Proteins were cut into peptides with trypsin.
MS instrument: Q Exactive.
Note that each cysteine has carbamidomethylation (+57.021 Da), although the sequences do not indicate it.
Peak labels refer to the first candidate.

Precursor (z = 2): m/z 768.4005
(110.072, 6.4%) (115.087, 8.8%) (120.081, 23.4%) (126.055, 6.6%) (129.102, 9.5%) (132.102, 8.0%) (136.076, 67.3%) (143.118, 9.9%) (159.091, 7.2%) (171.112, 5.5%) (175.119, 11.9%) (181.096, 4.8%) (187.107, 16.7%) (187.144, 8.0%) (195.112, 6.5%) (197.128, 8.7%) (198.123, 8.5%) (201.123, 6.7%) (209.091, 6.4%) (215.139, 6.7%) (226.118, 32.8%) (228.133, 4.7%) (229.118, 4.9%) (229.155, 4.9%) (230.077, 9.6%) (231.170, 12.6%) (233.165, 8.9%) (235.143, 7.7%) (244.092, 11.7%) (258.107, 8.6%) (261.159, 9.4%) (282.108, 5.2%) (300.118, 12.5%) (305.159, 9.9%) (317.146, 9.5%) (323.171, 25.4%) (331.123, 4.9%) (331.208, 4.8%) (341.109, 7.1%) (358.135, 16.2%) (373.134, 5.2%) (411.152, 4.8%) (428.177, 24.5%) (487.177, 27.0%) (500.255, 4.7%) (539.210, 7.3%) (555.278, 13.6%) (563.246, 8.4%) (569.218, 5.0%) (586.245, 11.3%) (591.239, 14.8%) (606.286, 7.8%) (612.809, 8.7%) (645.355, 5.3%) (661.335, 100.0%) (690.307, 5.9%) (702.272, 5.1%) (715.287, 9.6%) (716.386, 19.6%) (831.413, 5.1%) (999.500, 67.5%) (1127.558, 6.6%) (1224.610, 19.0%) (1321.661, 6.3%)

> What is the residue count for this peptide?
Length: 14 residues.

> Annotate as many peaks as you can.
175.119 y1 +R, 331.208 y3 +GV, 716.386 y6 +AWQ, 831.413 y7 +D, 999.500 y9 +PA, 500.255 y9++, 1127.558 y10 +Q, 1224.610 y11 +P, 612.809 y11++, 1321.661 y12 +P, 661.335 y12++, 215.139 b2 +LT, 555.278 y10-H2O++, 197.128 b2-H2O, 187.144 a2, 258.107 internal ADA, 323.171 internal PPQ, 606.286 internal PPQPAD, 159.091 imm. W

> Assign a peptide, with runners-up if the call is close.
LTPPQPADAWQGVR (confidence 99%)